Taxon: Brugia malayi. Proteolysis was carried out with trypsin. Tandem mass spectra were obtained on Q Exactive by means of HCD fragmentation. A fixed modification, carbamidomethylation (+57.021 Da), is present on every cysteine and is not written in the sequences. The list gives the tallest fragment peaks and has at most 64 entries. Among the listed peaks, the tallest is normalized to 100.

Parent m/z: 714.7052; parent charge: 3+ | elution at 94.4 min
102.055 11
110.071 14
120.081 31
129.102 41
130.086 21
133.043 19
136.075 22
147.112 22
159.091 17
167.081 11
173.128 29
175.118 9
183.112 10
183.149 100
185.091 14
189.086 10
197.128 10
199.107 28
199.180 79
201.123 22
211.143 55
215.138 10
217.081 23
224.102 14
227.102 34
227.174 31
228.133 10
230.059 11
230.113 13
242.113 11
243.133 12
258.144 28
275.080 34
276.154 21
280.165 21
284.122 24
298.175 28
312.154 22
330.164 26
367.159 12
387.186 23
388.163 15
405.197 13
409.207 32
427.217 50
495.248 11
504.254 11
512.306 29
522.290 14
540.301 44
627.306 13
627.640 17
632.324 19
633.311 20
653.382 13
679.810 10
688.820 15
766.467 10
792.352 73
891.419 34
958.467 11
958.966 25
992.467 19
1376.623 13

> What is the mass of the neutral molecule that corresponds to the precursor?
2141.094 Da, where the mass equals 3 times (m/z − 1.00728).

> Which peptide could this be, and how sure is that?
ILPLSELPEGTTVCNLEEK
Estimated probability: 99%

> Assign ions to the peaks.
* 199.18 = a2+
* 792.35 = y6+
* 427.22 = int. PLSE
* 540.30 = int. PLSEL
* 129.10 = y1-H2O+
* 891.42 = y7+
* 227.17 = b2+
* 298.18 = int. PLS
* 258.14 = y2-H2O+
* 330.16 = int. LSE
* 958.97 = y17++ isotope
* 284.12 = int. PEG
* 387.19 = y3-H2O+
* 147.11 = y1+
* 312.15 = int. LSE-H2O
* 276.15 = y2+
* 130.09 = y1-NH3+
* 280.17 = int. PLS-H2O
* 992.47 = y8+
* 632.32 = y5+
* 133.04 = immonium C(cam)
* 388.16 = y6-NH3++
* 688.82 = y12++
* 405.20 = y3+
* 1376.62 = y12+
* 653.38 = b6+
* 958.47 = y17++
* 102.06 = immonium E
* 766.47 = b7+
* 679.81 = y12-H2O++